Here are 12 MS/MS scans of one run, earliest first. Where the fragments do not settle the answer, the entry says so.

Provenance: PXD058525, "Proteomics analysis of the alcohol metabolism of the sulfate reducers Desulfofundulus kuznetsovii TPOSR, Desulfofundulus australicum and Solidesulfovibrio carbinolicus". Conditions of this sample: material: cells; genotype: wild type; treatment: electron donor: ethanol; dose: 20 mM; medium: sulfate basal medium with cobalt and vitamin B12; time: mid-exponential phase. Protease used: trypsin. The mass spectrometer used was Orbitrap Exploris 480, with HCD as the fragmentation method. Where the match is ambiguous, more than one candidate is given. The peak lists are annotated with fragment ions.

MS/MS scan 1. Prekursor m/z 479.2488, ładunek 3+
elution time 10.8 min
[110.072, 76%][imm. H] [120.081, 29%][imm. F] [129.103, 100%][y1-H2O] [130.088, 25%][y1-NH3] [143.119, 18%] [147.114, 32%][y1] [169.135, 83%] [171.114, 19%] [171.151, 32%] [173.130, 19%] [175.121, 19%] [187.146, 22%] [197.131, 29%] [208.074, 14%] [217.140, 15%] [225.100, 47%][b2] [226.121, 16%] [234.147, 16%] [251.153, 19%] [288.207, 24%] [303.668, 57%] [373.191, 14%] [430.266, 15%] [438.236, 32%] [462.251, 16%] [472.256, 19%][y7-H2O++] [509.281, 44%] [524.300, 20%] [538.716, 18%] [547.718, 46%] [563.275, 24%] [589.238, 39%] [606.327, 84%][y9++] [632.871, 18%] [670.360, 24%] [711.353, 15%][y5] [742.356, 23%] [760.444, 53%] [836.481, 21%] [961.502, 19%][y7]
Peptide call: SHHLLHTH[Oxidation]YFK
P(correct): 0.35
Also possible: other (0.65)

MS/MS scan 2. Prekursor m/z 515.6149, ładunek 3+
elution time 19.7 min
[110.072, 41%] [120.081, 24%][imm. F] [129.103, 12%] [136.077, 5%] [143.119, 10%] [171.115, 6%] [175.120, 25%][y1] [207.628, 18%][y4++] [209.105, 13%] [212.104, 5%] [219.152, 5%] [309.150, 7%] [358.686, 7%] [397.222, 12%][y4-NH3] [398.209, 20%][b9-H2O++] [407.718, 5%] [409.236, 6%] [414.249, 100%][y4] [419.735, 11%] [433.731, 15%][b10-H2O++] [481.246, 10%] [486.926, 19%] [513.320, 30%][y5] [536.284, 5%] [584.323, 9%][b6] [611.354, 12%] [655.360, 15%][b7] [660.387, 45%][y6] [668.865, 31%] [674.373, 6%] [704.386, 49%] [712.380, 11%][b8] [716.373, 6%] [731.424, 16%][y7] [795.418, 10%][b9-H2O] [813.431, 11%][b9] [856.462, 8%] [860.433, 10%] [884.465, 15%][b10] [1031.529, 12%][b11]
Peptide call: AGRGELAGTAFVPAAR at M+1
P(correct): 0.90
Elemental formula: C67H110N22O20; Backbone bonds with an ion: 8 of 15; From protein: Ribose 5-phosphate isomerase A (C3Y92_19345, A0A4P6HPP7)

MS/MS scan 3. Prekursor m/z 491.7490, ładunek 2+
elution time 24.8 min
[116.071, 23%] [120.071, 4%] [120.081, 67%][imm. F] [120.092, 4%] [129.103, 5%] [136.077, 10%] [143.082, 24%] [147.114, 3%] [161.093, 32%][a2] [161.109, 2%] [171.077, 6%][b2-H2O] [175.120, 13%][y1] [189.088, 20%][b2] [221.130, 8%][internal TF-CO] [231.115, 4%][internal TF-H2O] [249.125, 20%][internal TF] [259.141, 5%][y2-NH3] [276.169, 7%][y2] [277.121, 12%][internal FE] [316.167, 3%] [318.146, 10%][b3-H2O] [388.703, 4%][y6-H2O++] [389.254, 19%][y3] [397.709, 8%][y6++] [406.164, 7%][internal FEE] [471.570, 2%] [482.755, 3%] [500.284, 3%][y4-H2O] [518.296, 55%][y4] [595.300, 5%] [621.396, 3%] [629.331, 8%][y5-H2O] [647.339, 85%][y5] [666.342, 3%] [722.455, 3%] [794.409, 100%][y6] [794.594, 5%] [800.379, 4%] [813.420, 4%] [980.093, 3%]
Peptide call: STFEEITR
P(correct): 0.99
Elemental formula: C42H67N11O16; Backbone bonds with an ion: 6 of 7; From protein: Large ribosomal subunit protein uL2 (rplB, A0A4P6HQK7)

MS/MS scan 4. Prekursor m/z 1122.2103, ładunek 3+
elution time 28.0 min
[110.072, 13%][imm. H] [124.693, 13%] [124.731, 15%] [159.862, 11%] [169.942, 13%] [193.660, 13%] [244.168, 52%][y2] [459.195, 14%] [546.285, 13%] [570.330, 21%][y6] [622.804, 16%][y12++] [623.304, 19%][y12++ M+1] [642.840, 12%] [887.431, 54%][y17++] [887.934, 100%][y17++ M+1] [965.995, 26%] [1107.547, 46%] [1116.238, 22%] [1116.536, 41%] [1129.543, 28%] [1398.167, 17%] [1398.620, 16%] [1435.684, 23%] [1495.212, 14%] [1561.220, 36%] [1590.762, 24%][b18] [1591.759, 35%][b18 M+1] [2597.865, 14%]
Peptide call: AGAAGGDRPGPSIPDDGVPGDLFHSESYAPSAAPK at M+1
P(correct): 0.60
Also possible: other (0.40)

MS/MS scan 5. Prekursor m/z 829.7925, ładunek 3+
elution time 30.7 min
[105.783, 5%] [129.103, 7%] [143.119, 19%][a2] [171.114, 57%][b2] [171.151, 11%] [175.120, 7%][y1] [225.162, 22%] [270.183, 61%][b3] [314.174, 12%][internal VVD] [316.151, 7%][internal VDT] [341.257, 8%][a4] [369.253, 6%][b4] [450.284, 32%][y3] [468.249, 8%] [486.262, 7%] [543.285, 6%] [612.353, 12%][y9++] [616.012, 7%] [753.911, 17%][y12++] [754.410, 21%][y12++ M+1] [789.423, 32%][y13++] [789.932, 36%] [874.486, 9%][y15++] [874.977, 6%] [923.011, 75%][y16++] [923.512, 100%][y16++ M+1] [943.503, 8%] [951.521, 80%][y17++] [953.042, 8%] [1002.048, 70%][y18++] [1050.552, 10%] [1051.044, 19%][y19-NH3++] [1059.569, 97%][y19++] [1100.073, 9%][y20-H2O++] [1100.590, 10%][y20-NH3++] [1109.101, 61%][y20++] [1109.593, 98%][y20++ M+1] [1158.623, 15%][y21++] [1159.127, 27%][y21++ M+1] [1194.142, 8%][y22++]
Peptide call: VAVVDTGPGIAPADRELIFDKFR at M+1
P(correct): 0.99
Elemental formula: C113H180N30O33; Backbone bonds with an ion: 13 of 22; From protein: histidine kinase (C3Y92_14170, A0A4P6HMN0)

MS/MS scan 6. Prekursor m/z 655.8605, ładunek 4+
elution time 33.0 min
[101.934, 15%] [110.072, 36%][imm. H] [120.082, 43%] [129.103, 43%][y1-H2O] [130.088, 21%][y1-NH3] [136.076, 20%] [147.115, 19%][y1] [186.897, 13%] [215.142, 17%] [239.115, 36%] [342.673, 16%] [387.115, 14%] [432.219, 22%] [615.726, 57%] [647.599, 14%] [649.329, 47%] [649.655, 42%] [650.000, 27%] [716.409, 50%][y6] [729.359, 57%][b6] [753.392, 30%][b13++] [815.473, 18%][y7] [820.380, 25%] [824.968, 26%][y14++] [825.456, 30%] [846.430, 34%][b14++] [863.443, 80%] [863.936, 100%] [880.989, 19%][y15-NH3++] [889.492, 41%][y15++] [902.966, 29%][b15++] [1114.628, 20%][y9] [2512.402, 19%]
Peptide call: IREDNTIENGLHLWIVADNIRK at M+1
P(correct): 0.90
Elemental formula: C115H187N35O35; Backbone bonds with an ion: 8 of 21; From protein: Aspartate-semialdehyde dehydrogenase (asd, A0A4P6HNH1)

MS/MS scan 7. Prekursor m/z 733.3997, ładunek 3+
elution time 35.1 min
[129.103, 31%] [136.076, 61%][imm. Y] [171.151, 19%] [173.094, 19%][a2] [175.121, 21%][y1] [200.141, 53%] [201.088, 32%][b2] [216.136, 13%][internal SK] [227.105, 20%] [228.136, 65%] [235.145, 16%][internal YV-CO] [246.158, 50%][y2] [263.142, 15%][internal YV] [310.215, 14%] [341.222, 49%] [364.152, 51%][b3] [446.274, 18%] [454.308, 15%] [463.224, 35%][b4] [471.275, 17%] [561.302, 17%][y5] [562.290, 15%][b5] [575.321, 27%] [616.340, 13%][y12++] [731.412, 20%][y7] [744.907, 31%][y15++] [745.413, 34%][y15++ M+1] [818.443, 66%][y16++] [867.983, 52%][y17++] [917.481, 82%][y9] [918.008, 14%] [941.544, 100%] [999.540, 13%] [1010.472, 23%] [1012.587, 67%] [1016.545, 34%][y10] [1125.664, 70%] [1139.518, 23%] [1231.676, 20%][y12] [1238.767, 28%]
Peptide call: AEYVVFGSISKVGEGLSLDAR at M+1
P(correct): 0.90
Elemental formula: C98H157N25O32; Backbone bonds with an ion: 12 of 20; From protein: Outer membrane protein assembly factor BamA (bamA, A0A4P6HHS7)

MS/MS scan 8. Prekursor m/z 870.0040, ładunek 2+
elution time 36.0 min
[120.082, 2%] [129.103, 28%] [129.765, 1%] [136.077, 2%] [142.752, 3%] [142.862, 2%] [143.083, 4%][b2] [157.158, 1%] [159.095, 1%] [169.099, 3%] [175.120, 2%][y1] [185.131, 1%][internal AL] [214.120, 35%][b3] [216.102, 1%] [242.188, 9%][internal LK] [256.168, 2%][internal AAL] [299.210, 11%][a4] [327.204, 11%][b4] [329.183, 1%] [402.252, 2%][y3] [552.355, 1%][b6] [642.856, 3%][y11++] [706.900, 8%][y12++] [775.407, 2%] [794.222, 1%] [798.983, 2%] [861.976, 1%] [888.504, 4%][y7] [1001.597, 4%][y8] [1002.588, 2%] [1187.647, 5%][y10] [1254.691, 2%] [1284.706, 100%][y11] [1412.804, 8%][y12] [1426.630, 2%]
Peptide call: AAALKPGEILMLENLR
P(correct): 0.99
Elemental formula: C77H135N21O22S; Backbone bonds with an ion: 9 of 15; From protein: Phosphoglycerate kinase (pgk, A0A4P6HL23)

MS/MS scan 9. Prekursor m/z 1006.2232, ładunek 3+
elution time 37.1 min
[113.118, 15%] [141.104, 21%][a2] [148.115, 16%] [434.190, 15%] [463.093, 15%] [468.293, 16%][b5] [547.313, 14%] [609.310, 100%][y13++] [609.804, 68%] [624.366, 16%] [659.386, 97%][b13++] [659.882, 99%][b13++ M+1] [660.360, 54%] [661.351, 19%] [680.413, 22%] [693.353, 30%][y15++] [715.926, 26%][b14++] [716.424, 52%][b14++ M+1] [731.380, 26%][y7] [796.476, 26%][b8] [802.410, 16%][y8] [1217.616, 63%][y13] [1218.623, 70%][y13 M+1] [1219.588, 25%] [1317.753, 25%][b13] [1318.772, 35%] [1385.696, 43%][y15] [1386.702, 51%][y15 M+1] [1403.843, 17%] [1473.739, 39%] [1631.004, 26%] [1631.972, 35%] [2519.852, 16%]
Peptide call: APSVLTARPPVVEILSPAPGGGFAAPDMAVK at M+1
P(correct): 0.60
Also possible: other (0.40)

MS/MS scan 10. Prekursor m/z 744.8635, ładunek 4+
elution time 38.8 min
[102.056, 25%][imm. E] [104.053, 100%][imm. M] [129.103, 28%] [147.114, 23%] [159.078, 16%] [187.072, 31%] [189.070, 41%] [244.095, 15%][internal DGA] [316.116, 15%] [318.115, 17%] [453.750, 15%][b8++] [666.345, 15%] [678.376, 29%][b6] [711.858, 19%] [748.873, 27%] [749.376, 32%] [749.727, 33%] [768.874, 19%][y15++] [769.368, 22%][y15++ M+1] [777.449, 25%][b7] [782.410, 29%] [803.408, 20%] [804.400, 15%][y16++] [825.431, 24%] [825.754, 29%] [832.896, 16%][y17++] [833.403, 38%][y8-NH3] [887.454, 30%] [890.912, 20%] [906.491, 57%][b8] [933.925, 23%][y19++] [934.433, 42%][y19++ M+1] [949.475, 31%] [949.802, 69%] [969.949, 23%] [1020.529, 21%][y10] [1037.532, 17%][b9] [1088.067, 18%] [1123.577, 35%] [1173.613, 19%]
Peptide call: LRGFGFVEMASDGADAAMQGLNGKDFGGR at M+2
P(correct): 0.85
Also possible: other (0.15)
Elemental formula: C127H196N38O41S2; Backbone bonds with an ion: 9 of 28; From protein: RNA-binding protein (C3Y92_04640, A0A4P6HN59)

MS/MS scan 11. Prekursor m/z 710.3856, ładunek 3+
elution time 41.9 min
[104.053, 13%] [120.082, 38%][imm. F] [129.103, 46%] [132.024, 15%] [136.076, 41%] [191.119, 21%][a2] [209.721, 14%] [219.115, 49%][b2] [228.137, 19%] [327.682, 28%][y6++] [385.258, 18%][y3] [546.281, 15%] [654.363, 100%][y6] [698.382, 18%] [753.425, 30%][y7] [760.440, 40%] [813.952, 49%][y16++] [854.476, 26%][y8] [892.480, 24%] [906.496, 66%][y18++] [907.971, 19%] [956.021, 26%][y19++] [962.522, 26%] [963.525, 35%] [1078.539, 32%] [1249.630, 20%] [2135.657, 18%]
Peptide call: AFVGQPAAVVEALTVPGDLPR plus a sodium ion in place of a proton (+21.982 Da), site not determined
P(correct): 0.40
Also possible: other (0.60)

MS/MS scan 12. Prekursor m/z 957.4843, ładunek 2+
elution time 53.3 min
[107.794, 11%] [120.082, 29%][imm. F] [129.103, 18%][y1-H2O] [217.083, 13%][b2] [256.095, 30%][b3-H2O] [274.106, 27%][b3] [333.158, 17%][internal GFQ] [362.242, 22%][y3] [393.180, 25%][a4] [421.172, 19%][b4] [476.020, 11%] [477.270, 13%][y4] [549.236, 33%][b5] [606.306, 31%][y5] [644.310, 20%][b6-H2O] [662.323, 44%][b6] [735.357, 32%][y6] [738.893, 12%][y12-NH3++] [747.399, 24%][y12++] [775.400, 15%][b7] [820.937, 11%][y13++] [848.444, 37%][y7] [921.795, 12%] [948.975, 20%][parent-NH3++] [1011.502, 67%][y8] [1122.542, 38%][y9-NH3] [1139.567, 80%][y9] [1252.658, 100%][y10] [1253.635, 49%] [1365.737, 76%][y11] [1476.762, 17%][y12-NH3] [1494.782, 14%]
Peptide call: DTGFQLLQYLEEDSKK
P(correct): 0.99
Elemental formula: C85H132N20O30; Backbone bonds with an ion: 12 of 15; From protein: Adenylyl-sulfate reductase subunit alpha (aprA, A0A4P6HRV0)